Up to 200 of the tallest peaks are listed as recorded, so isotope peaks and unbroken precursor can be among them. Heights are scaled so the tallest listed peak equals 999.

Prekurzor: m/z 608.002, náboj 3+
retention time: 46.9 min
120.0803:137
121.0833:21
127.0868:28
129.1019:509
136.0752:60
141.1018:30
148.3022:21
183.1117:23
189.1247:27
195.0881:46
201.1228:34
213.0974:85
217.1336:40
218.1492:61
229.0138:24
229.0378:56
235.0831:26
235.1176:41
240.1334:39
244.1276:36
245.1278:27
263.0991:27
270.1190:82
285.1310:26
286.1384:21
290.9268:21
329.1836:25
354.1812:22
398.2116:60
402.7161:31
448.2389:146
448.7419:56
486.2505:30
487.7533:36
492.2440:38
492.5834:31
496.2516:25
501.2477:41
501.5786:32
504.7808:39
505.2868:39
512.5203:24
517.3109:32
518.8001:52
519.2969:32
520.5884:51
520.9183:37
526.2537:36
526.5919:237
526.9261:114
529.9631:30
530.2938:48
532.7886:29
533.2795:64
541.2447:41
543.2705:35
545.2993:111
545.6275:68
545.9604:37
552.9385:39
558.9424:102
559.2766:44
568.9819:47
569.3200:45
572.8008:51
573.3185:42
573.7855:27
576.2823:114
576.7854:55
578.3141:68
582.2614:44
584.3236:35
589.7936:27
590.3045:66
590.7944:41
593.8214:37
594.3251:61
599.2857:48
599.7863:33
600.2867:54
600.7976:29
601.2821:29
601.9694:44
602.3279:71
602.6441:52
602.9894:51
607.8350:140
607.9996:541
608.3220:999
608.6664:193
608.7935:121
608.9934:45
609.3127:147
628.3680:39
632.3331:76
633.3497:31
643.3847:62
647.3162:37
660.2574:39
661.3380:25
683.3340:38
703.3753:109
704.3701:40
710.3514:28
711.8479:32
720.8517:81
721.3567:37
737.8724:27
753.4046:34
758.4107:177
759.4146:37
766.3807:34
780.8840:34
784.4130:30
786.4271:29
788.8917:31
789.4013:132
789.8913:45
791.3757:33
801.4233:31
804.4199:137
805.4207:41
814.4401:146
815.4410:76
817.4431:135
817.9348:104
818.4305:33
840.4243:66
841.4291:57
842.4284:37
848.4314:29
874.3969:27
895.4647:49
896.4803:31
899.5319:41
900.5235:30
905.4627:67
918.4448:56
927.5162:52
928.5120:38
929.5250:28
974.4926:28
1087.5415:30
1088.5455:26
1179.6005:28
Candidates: {"KRTLEGELHDLRGQVA": "very likely, 90%"}
Modifications: none; Calculated monoisotopic mass: 1820.9857 Da; Explained intensity: 21%; Bonds covered: 8 of 15; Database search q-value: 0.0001; Observed mass: 1820.984 Da
Matched peaks: 189.12 (y2), 530.29 (y5), 643.38 (y6), 758.41 (y7), 895.46 (y8), 448.24 (y8++), 504.78 (y9++), 628.37 (b5), 814.44 (b7), 927.52 (b8), 532.79 (b9++), 1179.60 (b10), 590.30 (b10++), 753.40 (b13++), 817.44 (b14++), 710.35 (y13-NH3++), 602.33 (prec-NH3+++), 608.00 (prec+++), 448.74 (y8++ M+1), 505.29 (y9++ M+1), 759.41 (y7 M+1), 815.44 (b7 M+1), 928.51 (b8 M+1)
Further peaks fit a co-eluting peptide: KLGVEFDETTADDRKV, charge 3, m/z 608.31; its peaks: 632.33 (y5), 804.42 (y7), 905.46 (y8), 918.44 (b8)

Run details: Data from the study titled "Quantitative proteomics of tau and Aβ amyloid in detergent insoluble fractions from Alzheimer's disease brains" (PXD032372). The sample was prepared from Homo sapiens. Proteolysis: Lys-N. How were the spectra acquired? On Orbitrap Eclipse, using HCD.